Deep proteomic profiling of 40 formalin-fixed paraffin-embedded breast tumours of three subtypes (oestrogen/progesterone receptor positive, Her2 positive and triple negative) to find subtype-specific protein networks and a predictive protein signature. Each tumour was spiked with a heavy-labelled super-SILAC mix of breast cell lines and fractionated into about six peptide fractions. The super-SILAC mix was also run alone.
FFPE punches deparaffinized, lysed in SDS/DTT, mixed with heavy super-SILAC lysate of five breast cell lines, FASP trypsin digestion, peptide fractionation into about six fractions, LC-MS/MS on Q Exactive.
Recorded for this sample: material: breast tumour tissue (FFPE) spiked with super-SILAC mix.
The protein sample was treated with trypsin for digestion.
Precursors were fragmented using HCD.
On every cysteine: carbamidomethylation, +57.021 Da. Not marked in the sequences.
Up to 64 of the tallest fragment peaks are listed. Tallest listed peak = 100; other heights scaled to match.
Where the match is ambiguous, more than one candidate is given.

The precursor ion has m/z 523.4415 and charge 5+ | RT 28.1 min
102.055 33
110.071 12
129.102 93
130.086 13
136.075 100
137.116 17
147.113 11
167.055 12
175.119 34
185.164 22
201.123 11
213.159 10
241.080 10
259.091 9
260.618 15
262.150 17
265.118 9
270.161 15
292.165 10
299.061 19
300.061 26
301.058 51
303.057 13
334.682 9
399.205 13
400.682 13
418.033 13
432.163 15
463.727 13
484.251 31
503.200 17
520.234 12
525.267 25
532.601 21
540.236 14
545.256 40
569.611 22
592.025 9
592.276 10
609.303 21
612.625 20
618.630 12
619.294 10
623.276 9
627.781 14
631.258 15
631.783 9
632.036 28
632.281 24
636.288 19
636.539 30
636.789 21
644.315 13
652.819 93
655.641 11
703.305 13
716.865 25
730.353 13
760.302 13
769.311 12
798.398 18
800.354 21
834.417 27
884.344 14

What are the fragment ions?
175.119 is y(1) +R, 270.161 is y(4)++ +AHR, 334.682 is y(5)++ +E, 399.205 is y(6)++ +E, 463.727 is y(7)++ +E, 545.256 is y(8)++ +Y, 609.303 is y(9)++ +K, 652.819 is y(10)++ +S, 716.865 is y(11)++ +K, 798.398 is y(12)++ +Y, 532.601 is y(12)+++, 618.630 is y(14)+++ +EE, 503.200 is b(4), 631.258 is b(5) +Q, 760.302 is b(6) +E, 432.163 is int. CRD, 102.055 is imm E, 110.071 is imm H, 136.075 is imm Y

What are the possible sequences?
ACRDQEEEYKSKYEEEAHRR [almost certain, 99%]

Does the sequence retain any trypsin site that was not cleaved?
4 (after R3, K10, K12 and R19).

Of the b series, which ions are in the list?
b4, b5 and b6.

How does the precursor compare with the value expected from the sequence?
By calculation the m/z is 523.4408, which means an error of +1.4 ppm.